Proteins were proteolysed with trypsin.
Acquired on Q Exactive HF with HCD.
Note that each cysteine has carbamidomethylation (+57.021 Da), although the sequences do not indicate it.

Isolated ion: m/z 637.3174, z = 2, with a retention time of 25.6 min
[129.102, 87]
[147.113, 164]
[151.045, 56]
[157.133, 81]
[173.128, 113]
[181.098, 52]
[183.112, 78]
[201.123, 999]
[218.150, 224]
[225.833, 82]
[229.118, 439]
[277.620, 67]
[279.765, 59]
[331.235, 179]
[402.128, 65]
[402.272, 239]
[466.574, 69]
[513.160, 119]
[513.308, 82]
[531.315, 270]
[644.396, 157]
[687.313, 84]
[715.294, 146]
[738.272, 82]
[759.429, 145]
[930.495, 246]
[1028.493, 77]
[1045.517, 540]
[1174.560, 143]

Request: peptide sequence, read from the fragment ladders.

The precursor's neutral mass is 1272.620 Da, given m/z 637.3174 and charge 2+.

Series: y; read from: C-terminus; start: water plus a proton (19.018):
y1 147.113: +128.095 = K
y2 218.150: +71.037 = A
y3 331.235: +113.085 = L/I
y4 402.272: +71.037 = A
y5 531.315: +129.043 = E
y6 644.396: +113.081 = L/I
y7 759.429: +115.033 = D
y9 930.495: +171.066 = perhaps G + N (order unknown)
y10 1045.517: +115.022 = D
y11 1174.560: +129.043 = E
From the final y ion to the full peptide (MH+): 99.07 = V

What the steps support is VED<gap 171.066>DLEALAK; they leave the rest open. L = Leu or Ile.

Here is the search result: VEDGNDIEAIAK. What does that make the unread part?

The gap of 171.066 is GN, calculated 171.064.
Calculated mass 1272.620 Da; observed 1272.620 Da.

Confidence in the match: almost certain
Ion assignments: 129.102 y1-H2O, 147.113 y1, 201.123 a2, 218.150 y2, 229.118 b2, 331.235 y3, 402.128 internal-DGND, 402.272 y4, 513.308 y5-H2O, 531.315 y5, 644.396 y6, 759.429 y7, 930.495 y9, 1028.493 y10-NH3, 1045.517 y10, 1174.560 y11